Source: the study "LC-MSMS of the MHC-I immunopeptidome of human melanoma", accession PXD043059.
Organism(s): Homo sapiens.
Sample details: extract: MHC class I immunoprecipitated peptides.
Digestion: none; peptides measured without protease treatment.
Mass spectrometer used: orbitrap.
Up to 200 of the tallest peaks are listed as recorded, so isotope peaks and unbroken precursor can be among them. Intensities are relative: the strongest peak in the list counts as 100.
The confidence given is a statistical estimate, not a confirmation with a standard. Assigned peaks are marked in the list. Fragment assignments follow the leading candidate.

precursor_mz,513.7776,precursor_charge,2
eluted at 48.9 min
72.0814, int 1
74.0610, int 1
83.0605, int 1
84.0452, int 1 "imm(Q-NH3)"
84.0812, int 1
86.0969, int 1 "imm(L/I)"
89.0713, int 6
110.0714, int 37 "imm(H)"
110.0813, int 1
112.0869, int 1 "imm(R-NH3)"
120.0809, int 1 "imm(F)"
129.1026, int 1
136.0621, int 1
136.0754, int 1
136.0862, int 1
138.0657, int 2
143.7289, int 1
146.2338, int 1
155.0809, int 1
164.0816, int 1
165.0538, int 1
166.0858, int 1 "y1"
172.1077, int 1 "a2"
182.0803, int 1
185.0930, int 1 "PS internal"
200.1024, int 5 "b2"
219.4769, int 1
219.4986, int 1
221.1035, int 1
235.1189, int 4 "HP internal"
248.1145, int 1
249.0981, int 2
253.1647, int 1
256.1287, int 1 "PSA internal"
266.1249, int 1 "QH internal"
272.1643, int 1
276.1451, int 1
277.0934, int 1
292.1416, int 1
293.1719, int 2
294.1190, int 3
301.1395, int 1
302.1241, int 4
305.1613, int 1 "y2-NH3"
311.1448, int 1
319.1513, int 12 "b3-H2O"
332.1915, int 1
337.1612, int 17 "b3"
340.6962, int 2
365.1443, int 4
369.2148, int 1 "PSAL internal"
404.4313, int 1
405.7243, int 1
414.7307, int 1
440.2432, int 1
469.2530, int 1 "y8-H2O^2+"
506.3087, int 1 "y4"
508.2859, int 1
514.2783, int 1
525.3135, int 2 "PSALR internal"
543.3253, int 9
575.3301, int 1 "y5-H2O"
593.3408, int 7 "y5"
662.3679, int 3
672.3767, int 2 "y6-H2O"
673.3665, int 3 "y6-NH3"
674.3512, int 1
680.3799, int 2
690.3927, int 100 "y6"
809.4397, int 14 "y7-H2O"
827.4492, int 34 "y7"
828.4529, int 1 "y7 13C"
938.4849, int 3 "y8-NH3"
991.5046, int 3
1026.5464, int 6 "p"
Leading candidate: AQHPSALRF, probability 0.99
Mass error: -0.0 ppm
Explained intensity: 82%
Cleavages seen: 5 of 8
Protein: Integrator complex assembly factor BRAT1 (BRAT1, Q6PJG6)
Position in protein: 131-139
Species: Homo sapiens
Neutral mass: 1025.541 Da